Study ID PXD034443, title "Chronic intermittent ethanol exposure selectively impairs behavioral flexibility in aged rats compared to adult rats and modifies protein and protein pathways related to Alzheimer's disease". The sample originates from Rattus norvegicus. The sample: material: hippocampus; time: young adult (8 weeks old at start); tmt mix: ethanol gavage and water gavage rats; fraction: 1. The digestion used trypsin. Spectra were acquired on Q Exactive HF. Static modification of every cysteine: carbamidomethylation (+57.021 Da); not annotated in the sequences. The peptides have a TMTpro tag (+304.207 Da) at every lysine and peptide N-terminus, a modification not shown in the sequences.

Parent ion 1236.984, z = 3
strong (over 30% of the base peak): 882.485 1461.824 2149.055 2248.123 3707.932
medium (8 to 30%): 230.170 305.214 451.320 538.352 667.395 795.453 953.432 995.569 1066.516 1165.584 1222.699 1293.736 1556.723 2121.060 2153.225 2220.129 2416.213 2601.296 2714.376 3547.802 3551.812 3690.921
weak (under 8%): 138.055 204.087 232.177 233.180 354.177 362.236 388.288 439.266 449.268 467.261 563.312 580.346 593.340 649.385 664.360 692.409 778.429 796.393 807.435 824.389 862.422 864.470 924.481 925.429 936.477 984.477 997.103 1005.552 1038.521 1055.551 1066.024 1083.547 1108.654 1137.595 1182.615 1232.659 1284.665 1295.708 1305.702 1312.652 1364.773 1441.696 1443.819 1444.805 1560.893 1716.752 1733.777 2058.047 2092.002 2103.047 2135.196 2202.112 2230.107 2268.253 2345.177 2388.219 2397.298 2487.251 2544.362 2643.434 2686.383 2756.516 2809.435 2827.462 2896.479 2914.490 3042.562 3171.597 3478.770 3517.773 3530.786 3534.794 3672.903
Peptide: GSNTCELVFEDCKVPAANILSQESK (very strong)
PTMs: only the fixed ones
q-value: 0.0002
Taxon: Rattus norvegicus
Order not shown by the fragments: none
Annotated peaks:
- 305.21: tag ion
- 354.18: internal PAAN
- 362.24: b1
- 449.27: b2
- 451.32: y1
- 467.26: internal PAANI
- 538.35: y2
- 563.31: b3
- 580.35: internal PAANIL
- 593.34: internal CK
- 649.39: y3-H2O
- 664.36: b4
- 667.40: y3
- 692.41: internal CKV
- 778.43: y4-NH3
- 795.45: y4
- 796.39: a5
- 807.44: internal DCKV
- 824.39: b5
- 864.47: y5-H2O
- 882.49: y5
- 953.43: b6
- 995.57: y6
- 997.10: y13++
- 1038.52: a7
- 1066.02: b13-H2O++
- 1066.52: b7
- 1108.65: y7
- 1137.60: a8
- 1165.58: b8
- 1222.70: y8
- 1284.67: a9
- 1293.74: y9
- 1312.65: b9
- 1364.77: y10
- 1441.70: b10
- 1443.82: y11-H2O
- 1444.81: y11-NH3
- 1461.82: y11
- 1556.72: b11
- 1560.89: y12
- 1716.75: b12
- 2121.06: a13
- 2135.20: y14-H2O
- 2149.06: b13
- 2153.23: y14
- 2220.13: a14
- 2230.11: b14-H2O
- 2248.12: b14
- 2268.25: y15
- 2345.18: b15
- 2388.22: a16
- 2397.30: y16
- 2416.21: b16
- 2487.25: b17
- 2544.36: y17
- 2601.30: b18
- 2643.43: y18
- 2686.38: a19
- 2714.38: b19
- 2756.52: y19
- 2809.44: b20-H2O
- 2827.46: b20
- 2896.48: b21-H2O
- 2914.49: b21
- 3042.56: b22
- 3171.60: b23